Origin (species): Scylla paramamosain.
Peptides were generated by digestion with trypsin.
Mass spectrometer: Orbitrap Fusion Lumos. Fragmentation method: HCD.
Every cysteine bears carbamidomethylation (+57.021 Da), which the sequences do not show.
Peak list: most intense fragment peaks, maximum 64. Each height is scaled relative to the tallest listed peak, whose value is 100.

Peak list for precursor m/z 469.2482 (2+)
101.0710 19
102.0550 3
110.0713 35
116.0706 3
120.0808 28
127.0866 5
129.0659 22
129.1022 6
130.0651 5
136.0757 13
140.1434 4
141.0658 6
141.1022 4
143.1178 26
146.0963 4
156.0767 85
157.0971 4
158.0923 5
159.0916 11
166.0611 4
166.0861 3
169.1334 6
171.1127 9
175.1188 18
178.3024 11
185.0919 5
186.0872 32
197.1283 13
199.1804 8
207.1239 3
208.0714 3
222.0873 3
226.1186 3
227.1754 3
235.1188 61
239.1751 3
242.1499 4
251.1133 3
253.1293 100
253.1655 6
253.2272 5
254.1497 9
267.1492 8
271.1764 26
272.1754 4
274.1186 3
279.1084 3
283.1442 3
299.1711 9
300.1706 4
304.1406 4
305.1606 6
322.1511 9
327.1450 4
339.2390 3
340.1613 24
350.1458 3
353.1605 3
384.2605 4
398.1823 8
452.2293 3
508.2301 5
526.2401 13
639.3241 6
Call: GAGLLWSPH (0.99)
Elemental formula: C44H64N12O11 | Calculated mass: 936.4818 Da | Error: +0.1 ppm | Cleavages seen: 7 of 8 | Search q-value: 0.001 | Source protein: Sulfatase N-terminal domain-containing protein (O3P69_000844, A0AAW0USB5) | Organism: Scylla paramamosain | Peptide ends: one end was not made by the enzyme | Order taken from the database: G1-A2
Matched peaks:
* 156.08 = y1
* 253.13 = y2
* 340.16 = y3
* 526.24 = y4
* 639.32 = y5
* 129.07 = b2
* 186.09 = b3
* 299.17 = b4
* 235.12 = y2-H2O
* 322.15 = y3-H2O
* 508.23 = y4-H2O
* 101.07 = a2
* 158.09 = a3
* 271.18 = a4
* 143.12 = int GL-CO
* 157.10 = int SP-CO
* 171.11 = int GL
* 185.09 = int SP
* 199.18 = int LL-CO
* 227.18 = int LL
* 242.15 = int AGL
* 272.18 = int LW-CO
* 274.12 = int WS
* 300.17 = int LW
* 110.07 = imm. H
* 159.09 = imm. W